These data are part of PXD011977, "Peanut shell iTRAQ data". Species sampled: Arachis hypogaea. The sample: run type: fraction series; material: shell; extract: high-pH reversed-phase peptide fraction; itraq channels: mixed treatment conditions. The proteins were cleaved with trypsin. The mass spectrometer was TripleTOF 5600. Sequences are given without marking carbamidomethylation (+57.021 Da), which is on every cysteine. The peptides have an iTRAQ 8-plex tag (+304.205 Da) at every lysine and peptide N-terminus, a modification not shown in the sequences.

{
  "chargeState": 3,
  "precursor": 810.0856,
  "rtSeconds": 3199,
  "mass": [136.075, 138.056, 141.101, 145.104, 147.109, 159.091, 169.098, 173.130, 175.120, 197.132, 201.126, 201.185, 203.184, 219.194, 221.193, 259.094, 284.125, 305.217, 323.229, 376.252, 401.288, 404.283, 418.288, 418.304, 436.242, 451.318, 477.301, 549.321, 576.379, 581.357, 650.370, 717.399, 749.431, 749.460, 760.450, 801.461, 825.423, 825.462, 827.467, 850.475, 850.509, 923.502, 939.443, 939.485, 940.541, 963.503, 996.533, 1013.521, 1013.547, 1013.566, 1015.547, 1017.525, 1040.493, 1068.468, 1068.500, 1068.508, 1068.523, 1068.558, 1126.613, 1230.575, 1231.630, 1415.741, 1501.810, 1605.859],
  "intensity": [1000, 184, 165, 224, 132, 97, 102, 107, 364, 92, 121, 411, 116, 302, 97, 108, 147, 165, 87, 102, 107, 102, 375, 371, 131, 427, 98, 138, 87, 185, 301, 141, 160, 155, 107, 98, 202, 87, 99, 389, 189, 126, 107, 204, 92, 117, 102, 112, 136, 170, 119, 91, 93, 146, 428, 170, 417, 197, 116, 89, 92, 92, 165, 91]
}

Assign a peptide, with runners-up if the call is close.
LYEDNEYALYTVTLFNR
Conf.: 0.99
Also possible: n/a

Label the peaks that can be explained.
ion	m/z
immonium Y	136.075
y7	850.475
b1	418.304
y1	175.120
y5	650.370
b5	939.485
b4	825.423
b2	581.357
b6	1068.508
y6	749.431
y4	549.321
y8	1013.547
y9	1126.613
y8-NH3	996.533

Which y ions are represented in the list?
y1, y4, y5, y6, y7, y8 and y9.

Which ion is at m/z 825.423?
Identity of m/z 825.423: b4 - the first 4 residues (LYED), charge 1+.

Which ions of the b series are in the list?
b1, b2, b4, b5 and b6.

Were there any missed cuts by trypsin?
It has none.